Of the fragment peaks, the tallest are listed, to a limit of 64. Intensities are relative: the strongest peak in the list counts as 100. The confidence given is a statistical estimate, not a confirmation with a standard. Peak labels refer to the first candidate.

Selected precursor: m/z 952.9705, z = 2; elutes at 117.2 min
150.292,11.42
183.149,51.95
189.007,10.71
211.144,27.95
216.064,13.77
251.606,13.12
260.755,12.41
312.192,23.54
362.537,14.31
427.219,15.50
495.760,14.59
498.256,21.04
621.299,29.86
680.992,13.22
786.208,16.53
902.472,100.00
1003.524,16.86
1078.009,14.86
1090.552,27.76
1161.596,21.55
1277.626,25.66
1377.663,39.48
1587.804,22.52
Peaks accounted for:
621.299 → y(5)
902.472 → y(8)
1003.524 → y(9)
1090.552 → y(10)
1161.596 → y(11)
1377.663 → y(13)
1587.804 → y(15)
183.149 → int(PI-CO)
211.144 → int(PI)
312.192 → int(PIT)
427.219 → int(PITD)
498.256 → int(PITDA)
Match: MSVPITDASTPALPDFSR
Chance of being right: 0.90
Could also be: none found
Chemical formula: C83H133N21O28S | Theoretical neutral mass: 1903.9350 Da | Precursor error: -4.5 ppm | Backbone bonds with an ion: 7 of 17 | Protein match: 26S proteasome non-ATPase regulatory subunit 4 (PSMD4, A0A671X0C6) | Species: Sparus aurata | Order taken from the database: M1-V3, P4-I5, T6-D7, P11-L13, P14-R18

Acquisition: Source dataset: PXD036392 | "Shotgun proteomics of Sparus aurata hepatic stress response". The sample was prepared from Sparus aurata. Liver proteins extracted in urea/thiourea/CHAPS, cleaned up, SP3 digestion with Trypsin/LysC; 500 ng peptides on nanoLC (50 cm C18 EASY-Spray) coupled to Q Exactive, positive-mode DDA top-10 HCD, label-free. The sample: material: liver; trial: net handling; time: 45 days. Peptides were generated by digestion with trypsin. The data come from Q Exactive.